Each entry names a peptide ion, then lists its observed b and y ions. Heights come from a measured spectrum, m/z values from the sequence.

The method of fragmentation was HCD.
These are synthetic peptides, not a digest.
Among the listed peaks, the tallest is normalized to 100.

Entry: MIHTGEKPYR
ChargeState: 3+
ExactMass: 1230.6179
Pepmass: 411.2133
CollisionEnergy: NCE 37
ions:
  175.119: 47  # y1+
  218.121: 16  # y3++
  245.132: 1  # b2+
  282.169: 2  # y4++
  338.182: 27  # y2+
  375.201: 7  # y6++
  382.191: 12  # b3+
  425.725: 5  # y7++
  435.235: 100  # y3+
  483.238: 1  # b4+
  494.254: 8  # y8++
  540.260: 2  # b5+
  563.330: 28  # y4+
  692.373: 5  # y5+
  749.394: 31  # y6+
  850.442: 41  # y7+

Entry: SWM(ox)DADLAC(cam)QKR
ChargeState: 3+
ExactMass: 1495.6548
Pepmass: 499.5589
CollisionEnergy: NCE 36
ions:
  175.119: 75  # y1+
  274.119: 31  # b2+
  303.214: 12  # y2+
  331.674: 9  # y5++
  388.216: 29  # y6++
  431.272: 20  # y3+
  445.729: 7  # y7++
  481.248: 12  # y8++
  538.761: 9  # y9++
  591.303: 72  # y4+
  612.279: 11  # y10++
  662.340: 100  # y5+
  775.424: 43  # y6+
  890.451: 38  # y7+
  961.488: 12  # y8+
  1076.515: 8  # y9+

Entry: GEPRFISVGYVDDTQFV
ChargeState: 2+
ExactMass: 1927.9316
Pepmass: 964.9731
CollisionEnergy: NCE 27
ions:
  118.086: 12  # y1+
  187.071: 7  # b2+
  265.155: 73  # y2+
  393.213: 20  # y3+
  440.225: 9  # b4+
  494.261: 6  # y4+
  553.785: 19  # b10++
  587.294: 9  # b5+
  603.319: 10  # b11++
  660.833: 5  # b12++
  700.378: 79  # b6+
  718.346: 14  # b13++
  724.315: 5  # y6+
  768.870: 49  # b14++
  787.410: 34  # b7+
  823.383: 7  # y7+
  832.899: 43  # b15++
  871.941: 38  # y15++
  886.478: 100  # b8+
  906.434: 59  # b16++
  943.500: 33  # b9+
  1043.468: 11  # y9+
  1106.563: 77  # b10+
  1142.536: 5  # y10+
  1205.631: 82  # b11+
  1229.568: 10  # y11+
  1320.658: 28  # b12+
  1435.685: 35  # b13+
  1536.733: 34  # b14+
  1664.792: 30  # b15+

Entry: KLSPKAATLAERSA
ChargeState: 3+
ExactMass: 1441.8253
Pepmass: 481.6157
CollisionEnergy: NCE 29
ions:
  242.186: 8  # b2+
  323.680: 5  # y6++
  329.218: 8  # b3+
  333.188: 9  # y3+
  348.724: 6  # b7++
  374.203: 4  # y7++
  399.248: 4  # b8++
  426.271: 4  # b4+
  455.790: 4  # b9++
  462.231: 27  # y4+
  509.288: 8  # y10++
  533.268: 100  # y5+
  554.366: 9  # b5+
  557.814: 36  # y11++
  601.330: 64  # y12++
  625.403: 7  # b6+
  646.352: 45  # y6+
  657.872: 33  # y13++
  696.440: 4  # b7+
  747.400: 32  # y7+
  797.488: 5  # b8+
  818.437: 24  # y8+
  889.474: 17  # y9+
  1017.569: 3  # y10+